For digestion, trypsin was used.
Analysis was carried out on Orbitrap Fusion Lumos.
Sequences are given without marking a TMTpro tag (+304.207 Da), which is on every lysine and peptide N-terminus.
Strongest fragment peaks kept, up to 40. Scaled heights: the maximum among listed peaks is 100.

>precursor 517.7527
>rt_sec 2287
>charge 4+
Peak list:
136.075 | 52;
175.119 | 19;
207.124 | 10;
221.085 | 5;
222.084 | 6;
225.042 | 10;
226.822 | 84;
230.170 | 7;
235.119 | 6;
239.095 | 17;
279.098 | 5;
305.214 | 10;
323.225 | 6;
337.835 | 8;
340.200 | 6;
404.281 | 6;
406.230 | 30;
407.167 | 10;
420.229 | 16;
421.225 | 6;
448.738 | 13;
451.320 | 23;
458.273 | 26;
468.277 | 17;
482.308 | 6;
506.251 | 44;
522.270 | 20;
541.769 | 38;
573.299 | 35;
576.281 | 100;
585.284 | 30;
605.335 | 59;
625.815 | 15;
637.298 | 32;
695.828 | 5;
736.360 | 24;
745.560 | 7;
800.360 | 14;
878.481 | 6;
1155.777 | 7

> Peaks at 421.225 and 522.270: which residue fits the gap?
The two peaks differ by 101.045; this matches threonine (T), residue mass 101.048.

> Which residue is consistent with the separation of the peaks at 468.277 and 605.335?
The match is histidine (H): gap 137.058, residue mass 137.059.

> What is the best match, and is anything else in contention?
#1 YHPHGDASVYDTM[+15.9949]VR (very high)

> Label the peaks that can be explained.
imm Y = 136.075, y(1) = 175.119, int(HP-CO) = 207.124, int(HP) = 235.119, int(YD) = 279.098, intact tag = 305.214, b(6)(3+) = 337.835, int(PHGD) = 407.167, b(4)(2+) = 420.229, y(3) = 421.225, b(5)(2+) = 448.738, y(4)-CH4SO = 458.273, b(1) = 468.277, b(6)(2+) = 506.251, y(4) = 522.270, b(7)(2+) = 541.769, y(5)-CH4SO = 573.299, b(8)-H2O(2+) = 576.281, b(8)(2+) = 585.284, b(2) = 605.335, b(9)-H2O(2+) = 625.815, y(5) = 637.298, y(6)-CH4SO = 736.360, y(6) = 800.360

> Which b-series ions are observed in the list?
b1, b2, b4, b5, b6, b7 and b8.

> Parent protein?
DNA gyrase subunit A (gyrA, Q6MRR7), residues 79 to 93.

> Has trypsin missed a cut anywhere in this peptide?
Zero missed sites.

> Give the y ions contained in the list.
y1, y3, y4, y5 and y6.